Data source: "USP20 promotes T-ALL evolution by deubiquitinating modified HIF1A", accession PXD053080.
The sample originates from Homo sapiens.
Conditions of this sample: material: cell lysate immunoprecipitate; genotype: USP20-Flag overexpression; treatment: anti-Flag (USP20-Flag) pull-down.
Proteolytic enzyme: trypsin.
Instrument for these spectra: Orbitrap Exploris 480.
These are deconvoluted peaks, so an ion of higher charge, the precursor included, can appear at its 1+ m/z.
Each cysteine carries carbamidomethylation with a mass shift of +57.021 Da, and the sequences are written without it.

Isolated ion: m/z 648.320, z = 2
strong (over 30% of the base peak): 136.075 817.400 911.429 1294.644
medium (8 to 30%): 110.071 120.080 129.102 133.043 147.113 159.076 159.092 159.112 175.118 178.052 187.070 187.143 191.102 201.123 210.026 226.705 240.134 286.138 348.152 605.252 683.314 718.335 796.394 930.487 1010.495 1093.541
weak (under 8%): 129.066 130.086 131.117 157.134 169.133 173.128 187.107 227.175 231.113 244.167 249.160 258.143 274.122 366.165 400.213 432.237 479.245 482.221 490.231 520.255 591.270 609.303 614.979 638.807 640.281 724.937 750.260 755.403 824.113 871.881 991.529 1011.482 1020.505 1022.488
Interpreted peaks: {"147.113": "y1 +K", "520.255": "y4 +NCV", "683.314": "y5 +Y", "796.394": "y6 +I", "911.429": "y7 +D", "1010.495": "y8 +V", "187.070": "b2 +EG", "286.138": "b3 +V", "129.102": "y1-H2O", "130.086": "y1-NH3", "482.221": "b5-H2O", "159.076": "a2", "258.143": "a3", "133.043": "imm(C(cam))", "136.075": "imm(Y)"}
Assignment: EGVVDIYNCVK (99%)
Molecular formula: C56H90N14O19S; Calculated mass: 1294.6227 Da; Share of listed intensity explained: 30%